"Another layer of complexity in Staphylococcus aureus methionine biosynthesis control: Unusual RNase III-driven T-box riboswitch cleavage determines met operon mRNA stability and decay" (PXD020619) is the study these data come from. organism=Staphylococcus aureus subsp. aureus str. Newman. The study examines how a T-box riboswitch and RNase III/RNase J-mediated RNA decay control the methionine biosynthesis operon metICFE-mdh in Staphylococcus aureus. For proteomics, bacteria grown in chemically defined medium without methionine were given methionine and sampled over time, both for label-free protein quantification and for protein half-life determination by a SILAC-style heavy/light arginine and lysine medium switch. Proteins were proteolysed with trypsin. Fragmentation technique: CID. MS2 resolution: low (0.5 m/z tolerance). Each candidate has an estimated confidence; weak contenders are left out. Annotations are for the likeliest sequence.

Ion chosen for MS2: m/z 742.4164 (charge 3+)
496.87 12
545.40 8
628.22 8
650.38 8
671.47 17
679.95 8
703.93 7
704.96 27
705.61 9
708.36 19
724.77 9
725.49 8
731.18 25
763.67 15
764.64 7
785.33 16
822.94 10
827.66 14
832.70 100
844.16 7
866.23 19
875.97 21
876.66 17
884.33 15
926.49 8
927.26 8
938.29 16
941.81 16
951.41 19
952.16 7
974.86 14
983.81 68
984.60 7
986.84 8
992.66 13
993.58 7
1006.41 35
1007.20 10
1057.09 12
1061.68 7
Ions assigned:
725.49 → y7
763.67 → y14++
827.66 → y15++
941.81 → y17++
1006.41 → y18++
704.96 → y19+++
992.66 → b9
496.87 → b9++
844.16 → b15++
951.41 → b17++
986.84 → b18++
708.36 → y7-NH3
545.40 → b10-H2O++
628.22 → y17+++ or b11-H2O++
993.58 → b9 M+1
ID: LTEDIQGK[Label:13C(6)15N(2)]VDR[Label:13C(6)15N(4)]LNSVVDAVK[Label:13C(6)15N(2)]
How sure: very high
Chemical formula: C76[13C]18H163N19[15N]8O33
Calculated monoisotopic mass: 2224.2273 Da
Mass error: +0.0 ppm
Share of listed intensity explained: 33%
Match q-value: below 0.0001
Source protein: UPF0478 protein SAV1739 (SAV1739, Q99TC5)
Position in protein: 65-84
Organism: Staphylococcus aureus
Precursor neutral mass: 2224.227 Da